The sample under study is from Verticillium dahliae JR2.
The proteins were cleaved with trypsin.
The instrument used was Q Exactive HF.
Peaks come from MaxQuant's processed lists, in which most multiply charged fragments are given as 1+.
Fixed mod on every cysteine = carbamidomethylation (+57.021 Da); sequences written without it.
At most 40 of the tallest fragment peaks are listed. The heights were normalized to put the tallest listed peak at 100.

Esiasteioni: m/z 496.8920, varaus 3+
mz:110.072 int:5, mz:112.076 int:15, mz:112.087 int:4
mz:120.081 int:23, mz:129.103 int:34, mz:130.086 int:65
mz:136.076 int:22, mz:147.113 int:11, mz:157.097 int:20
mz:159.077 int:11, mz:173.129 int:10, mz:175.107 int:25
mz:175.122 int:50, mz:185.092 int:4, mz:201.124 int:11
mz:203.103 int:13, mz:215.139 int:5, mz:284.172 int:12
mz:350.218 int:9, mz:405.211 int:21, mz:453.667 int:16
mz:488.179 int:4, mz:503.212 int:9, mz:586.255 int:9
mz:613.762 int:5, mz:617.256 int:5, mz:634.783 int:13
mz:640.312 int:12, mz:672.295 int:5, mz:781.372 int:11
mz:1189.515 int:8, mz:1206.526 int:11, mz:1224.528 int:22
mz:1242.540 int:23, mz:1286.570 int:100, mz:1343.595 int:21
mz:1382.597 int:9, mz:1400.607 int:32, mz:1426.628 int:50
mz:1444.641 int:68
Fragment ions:
175.12	y1
405.21	y3
1189.52	y10
1286.57	y11
203.10	b2
586.26	y10-H2O++
634.78	y11-H2O++
185.09	b2-H2O
175.11	a2
112.09	R-NH3 immonium
120.08	F immonium
Proposed sequence: TTPSIVAFNDTER with a calcium ion in place of two protons (+37.947 Da) (unlocalised)
Est. probability: 25%
Measured neutral mass: 1487.654 Da